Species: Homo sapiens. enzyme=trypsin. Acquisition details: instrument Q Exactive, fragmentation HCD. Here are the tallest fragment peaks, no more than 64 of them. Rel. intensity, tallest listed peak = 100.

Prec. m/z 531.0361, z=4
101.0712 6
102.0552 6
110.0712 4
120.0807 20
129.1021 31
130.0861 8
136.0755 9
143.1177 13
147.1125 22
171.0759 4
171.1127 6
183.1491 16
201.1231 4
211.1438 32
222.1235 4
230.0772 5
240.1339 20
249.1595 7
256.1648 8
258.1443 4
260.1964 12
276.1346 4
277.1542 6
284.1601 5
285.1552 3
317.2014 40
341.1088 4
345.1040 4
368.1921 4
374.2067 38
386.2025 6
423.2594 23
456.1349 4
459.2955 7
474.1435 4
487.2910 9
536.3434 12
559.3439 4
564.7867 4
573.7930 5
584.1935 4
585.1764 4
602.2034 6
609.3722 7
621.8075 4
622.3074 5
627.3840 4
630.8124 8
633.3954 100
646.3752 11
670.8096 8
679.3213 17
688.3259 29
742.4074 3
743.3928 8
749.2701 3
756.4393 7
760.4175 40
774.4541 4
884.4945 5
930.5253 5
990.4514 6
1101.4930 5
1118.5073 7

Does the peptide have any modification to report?
None to report.

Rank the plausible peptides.
EKQKLFQEDNDIPLYLK
Probability correct: 99%

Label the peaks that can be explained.
147.1125 is y1+, 260.1964 is y2+, 423.2594 is y3+, 536.3434 is y4+, 633.3954 is y5+, 317.2014 is y5++, 258.1443 is b2+, 386.2025 is b3+, 627.3840 is b5+, 774.4541 is b6+, 573.7930 is b9++, 630.8124 is b10++, 688.3259 is b11++, 129.1021 is y1-H2O+, 130.0861 is y1-NH3+, 240.1339 is b2-H2O+, 368.1921 is b3-H2O+, 609.3722 is b5-H2O+, 756.4393 is b6-H2O+, 884.4945 is b7-H2O+, 564.7867 is b9-H2O++, 621.8075 is b10-H2O++, 679.3213 is b11-H2O++, 102.0552 is a1+, 183.1491 is int. IP-CO, 211.1438 is int. IP, 230.0772 is int. DN, 249.1595 is int. LY-CO, 276.1346 is int. FQ, 277.1542 is int. LY, 345.1040 is int. DND, 374.2067 is int. PLY, 474.1435 is int. EDND, 487.2910 is int. IPLY, 101.0712 is Imm-Q, 120.0807 is Imm-F, 136.0755 is Imm-Y, 622.3074 is b10-H2O++ isotope